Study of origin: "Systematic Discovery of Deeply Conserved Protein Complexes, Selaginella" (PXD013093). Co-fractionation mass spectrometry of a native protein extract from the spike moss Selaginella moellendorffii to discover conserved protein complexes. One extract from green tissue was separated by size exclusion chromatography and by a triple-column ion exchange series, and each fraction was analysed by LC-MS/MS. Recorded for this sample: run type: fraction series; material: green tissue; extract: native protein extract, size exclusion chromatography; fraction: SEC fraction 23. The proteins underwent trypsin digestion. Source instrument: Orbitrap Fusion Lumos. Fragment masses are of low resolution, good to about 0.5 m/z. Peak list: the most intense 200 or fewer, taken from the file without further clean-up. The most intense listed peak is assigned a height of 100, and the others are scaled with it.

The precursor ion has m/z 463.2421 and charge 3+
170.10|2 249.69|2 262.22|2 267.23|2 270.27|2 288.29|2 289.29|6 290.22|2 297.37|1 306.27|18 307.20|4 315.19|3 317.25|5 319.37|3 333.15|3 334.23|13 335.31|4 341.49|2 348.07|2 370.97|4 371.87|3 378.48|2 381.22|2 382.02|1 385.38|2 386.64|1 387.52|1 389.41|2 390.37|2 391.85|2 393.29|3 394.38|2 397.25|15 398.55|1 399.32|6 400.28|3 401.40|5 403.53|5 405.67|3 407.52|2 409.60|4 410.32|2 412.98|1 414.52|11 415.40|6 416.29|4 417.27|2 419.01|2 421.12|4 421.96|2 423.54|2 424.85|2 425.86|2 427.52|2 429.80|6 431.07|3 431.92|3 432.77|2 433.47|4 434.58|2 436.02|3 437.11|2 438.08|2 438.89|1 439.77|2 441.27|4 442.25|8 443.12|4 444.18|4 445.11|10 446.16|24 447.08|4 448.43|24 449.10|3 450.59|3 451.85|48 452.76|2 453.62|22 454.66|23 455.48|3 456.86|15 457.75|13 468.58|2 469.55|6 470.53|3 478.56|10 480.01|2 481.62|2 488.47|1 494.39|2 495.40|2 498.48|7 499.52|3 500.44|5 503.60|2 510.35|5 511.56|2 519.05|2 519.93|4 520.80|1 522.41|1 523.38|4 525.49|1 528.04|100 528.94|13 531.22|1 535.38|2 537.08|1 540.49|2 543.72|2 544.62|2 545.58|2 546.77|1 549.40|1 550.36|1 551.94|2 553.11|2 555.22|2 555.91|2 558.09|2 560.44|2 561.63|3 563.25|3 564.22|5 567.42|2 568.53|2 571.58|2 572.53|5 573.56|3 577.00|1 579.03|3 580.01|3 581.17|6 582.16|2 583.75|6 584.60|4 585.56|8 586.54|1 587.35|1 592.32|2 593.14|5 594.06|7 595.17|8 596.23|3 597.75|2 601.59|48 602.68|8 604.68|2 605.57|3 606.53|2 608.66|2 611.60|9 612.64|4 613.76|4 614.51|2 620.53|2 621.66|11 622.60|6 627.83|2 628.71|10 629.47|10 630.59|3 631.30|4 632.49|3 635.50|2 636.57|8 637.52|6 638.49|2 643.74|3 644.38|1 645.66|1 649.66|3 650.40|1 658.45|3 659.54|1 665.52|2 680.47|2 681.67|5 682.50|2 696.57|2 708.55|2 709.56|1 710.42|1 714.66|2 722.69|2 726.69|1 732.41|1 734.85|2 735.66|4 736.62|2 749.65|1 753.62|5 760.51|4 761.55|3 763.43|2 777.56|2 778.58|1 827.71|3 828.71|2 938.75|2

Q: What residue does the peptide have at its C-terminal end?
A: Arginine (R)

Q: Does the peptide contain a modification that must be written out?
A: No, nothing to report.

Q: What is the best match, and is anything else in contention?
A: WFVQSEIVHSR
Reliability: 0.99

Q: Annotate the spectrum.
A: y5 611.60; y7 2+ 414.52; y8 2+ 478.56; y9 2+ 528.04; y10 2+ 601.59; b2 334.23; b7 2+ 446.16; y5 2+ or a2 306.27; y5 13C 612.64

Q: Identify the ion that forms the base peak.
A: Ion y9 2+ is the peak at m/z 528.04: the last 9 residues (VQSEIVHSR), charge 2+.